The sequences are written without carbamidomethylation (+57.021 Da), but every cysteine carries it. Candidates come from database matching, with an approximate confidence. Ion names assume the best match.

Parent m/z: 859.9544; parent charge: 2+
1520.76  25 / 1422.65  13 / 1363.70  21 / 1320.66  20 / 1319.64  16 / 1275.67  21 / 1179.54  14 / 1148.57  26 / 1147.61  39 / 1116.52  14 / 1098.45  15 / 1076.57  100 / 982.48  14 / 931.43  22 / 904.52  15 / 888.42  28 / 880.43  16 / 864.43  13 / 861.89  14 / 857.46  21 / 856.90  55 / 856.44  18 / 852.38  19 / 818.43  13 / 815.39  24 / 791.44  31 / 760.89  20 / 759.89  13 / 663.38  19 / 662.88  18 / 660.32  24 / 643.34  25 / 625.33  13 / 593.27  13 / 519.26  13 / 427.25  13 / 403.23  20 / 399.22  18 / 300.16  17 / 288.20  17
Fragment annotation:
y2 +LR 288.20
y3 +D 403.23
y5 +FL 663.38
y6 +Q 791.44
y7 +I 904.52
y9 +GD 1076.57
y10 +A 1147.61
y11 +Q 1275.67
y14 +SAS 1520.76
y14^2 760.89
b7 643.34
b9 +GD 815.39
b7-H2O 625.33
Best match: VVSASQAGDIQFLDLR
ID confidence: 99%
PTMs: none
Chemical formula: C75H123N21O25
Theoretical neutral mass: 1717.8999 Da
Precursor mass error: -3.3 ppm
Cleavages seen: 9 of 15
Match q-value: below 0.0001

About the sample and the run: Organism of origin: Arabidopsis thaliana. Sample conditions: extract: IgG bead affinity purification, in-gel tryptic digest. Proteolytic enzyme: trypsin. Tandem mass spectra were obtained on maXis.